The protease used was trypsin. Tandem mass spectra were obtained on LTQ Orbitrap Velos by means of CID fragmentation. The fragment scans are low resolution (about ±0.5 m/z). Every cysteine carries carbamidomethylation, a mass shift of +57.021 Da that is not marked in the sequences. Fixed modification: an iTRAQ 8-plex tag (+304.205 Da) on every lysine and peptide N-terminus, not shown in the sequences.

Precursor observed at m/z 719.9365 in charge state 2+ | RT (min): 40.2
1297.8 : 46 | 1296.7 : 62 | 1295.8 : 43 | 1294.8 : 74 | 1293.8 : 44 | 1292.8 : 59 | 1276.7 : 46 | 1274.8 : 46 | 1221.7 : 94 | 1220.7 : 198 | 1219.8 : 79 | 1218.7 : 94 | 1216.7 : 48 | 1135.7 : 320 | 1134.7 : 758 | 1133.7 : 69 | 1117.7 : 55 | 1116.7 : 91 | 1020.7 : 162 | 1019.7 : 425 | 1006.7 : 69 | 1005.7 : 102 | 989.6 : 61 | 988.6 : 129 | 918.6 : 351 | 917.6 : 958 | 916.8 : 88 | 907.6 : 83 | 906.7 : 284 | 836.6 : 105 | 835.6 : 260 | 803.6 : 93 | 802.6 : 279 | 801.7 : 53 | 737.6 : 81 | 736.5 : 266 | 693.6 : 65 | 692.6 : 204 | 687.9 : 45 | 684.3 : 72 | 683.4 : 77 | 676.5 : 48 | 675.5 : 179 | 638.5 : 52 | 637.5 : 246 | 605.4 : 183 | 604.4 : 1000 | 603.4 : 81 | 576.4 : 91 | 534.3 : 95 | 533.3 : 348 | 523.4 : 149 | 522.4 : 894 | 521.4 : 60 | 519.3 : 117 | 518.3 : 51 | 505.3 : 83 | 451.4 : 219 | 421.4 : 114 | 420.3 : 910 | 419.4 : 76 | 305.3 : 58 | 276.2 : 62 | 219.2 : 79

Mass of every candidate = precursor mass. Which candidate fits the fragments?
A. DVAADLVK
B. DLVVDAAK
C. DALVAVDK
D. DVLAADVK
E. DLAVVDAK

Pick E, DLAVVDAK. For the b and y ions, the match counts are 5 for A, 8 for B, 7 for C, 6 for D and 13 for E.

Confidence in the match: high
Assignments:
- 604.4: b3
- 917.6: b6
- 420.3: b1
- 522.4: y2
- 1019.7: y7
- 918.6: b6 M+1
- 533.3: b2
- 906.7: y6
- 802.6: b5
- 736.5: y4
- 835.6: y5
- 637.5: y3
- 451.4: y1
- 605.4: b3 M+1
- 675.5: a4
- 1020.7: y7 M+1
- 523.4: y2 M+1
- 988.6: b7
- 421.4: b1 M+1
- 836.6: y5 M+1
- 534.3: b2 M+1
- 803.6: b5 M+1
- 576.4: a3
- 505.3: a2 or y2-NH3
- 907.6: y6 M+1
- 737.6: y4 M+1
- 989.6: b7 M+1
- 638.5: y3 M+1